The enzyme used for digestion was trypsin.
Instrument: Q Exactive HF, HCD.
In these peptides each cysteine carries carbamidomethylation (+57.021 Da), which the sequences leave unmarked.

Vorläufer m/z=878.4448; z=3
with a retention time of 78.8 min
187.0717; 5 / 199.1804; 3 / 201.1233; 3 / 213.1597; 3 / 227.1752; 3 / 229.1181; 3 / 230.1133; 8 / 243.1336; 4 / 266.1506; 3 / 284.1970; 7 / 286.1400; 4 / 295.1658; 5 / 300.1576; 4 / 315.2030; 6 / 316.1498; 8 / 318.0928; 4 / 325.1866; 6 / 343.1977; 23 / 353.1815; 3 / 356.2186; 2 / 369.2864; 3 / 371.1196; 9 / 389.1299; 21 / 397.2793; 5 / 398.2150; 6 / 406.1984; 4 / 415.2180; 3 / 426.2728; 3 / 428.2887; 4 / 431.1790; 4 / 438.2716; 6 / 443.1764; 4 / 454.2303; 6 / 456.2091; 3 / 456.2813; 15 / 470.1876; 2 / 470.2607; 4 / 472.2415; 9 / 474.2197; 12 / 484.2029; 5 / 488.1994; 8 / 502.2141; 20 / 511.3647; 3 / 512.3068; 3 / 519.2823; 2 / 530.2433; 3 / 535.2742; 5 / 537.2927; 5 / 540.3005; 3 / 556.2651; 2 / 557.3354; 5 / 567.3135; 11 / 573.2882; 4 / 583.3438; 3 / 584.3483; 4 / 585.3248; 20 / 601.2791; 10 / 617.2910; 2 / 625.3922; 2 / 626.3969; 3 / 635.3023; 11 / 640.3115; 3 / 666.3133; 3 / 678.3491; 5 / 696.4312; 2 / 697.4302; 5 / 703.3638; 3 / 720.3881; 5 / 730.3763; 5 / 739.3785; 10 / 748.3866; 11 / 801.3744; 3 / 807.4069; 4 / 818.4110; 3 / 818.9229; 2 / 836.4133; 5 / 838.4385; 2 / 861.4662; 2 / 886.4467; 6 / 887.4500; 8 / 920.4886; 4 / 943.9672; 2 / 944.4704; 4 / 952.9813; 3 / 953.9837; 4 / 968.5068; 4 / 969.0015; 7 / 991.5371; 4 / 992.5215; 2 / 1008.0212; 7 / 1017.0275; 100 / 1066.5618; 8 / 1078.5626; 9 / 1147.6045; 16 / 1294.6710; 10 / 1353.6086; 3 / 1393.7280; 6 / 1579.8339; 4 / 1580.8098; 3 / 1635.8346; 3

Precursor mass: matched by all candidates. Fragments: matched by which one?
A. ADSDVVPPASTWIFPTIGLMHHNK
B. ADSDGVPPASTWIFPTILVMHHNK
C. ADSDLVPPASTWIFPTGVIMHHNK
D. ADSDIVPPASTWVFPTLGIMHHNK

Candidate D. Matched b and y ions by option: 9 for A, 6 for B, 12 for C and 15 for D.

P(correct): 99%
Explained peaks: 398.22 y3 +HNK; 535.27 y4 +H; 666.31 y5 +M; 836.41 y7 +GI; 1147.60 y10 +PTL; 1294.67 y11 +F; 1393.73 y12 +V; 1579.83 y13 +W; 968.51 y17++; 1017.03 y18++ +P; 1066.56 y19++ +V; 187.07 b2 +AD; 389.13 b4 +SD; 502.21 b5 +I; 601.28 b6 +V; 1008.02 y18-H2O++; 371.12 b4-H2O; 484.20 b5-H2O; 474.22 a5; 573.29 a6; 266.15 PPA internal; 284.20 LGI internal; 316.15 SDI internal; 318.09 DSD internal; 353.18 PPAS internal; 415.22 SDIV internal; 431.18 DSDI internal; 454.23 PPAST internal; 640.31 PPASTW internal; 969.00 y17++ isotope